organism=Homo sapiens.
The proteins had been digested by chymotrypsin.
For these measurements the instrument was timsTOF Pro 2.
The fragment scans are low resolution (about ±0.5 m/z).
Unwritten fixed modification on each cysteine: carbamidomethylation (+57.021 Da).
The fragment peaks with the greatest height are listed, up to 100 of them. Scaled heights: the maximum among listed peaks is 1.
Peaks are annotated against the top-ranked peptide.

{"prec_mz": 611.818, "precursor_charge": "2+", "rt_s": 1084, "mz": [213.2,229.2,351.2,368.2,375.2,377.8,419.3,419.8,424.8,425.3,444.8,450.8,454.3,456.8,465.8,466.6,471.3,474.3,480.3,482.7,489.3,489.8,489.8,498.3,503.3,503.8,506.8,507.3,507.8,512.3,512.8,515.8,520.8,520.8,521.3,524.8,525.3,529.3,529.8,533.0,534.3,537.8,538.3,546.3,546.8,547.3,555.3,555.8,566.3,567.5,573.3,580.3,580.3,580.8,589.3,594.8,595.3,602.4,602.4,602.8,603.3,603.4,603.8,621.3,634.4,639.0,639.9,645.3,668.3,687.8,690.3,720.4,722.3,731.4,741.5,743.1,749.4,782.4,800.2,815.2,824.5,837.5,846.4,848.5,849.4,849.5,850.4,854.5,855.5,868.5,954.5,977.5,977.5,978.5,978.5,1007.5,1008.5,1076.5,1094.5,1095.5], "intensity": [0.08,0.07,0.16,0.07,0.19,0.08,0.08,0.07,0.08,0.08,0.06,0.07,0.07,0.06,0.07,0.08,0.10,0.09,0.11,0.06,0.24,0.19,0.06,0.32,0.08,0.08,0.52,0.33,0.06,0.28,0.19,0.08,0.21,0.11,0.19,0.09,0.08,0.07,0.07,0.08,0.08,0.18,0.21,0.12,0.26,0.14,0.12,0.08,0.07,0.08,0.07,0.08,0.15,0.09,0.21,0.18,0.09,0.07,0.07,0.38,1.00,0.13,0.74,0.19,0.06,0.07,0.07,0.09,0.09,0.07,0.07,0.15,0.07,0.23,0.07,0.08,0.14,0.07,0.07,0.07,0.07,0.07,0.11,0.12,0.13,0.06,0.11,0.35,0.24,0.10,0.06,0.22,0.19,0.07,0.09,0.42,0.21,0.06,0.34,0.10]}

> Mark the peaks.
229.2: y2-NH3, 375.2: y3, 474.3: y4 or b4-H2O, 602.4: y5, 602.8: parent-H2O++, 621.3: b5, 731.4: y6, 749.4: b6, 848.5: b7, 977.5: b8, 1007.5: y8, 1008.5: y8 isotope, 1076.5: y9-H2O, 1094.5: y9, 1095.5: y9 isotope

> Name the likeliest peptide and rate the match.
KSFEEKVENL 99%

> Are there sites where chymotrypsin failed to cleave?
missed=1; after F3.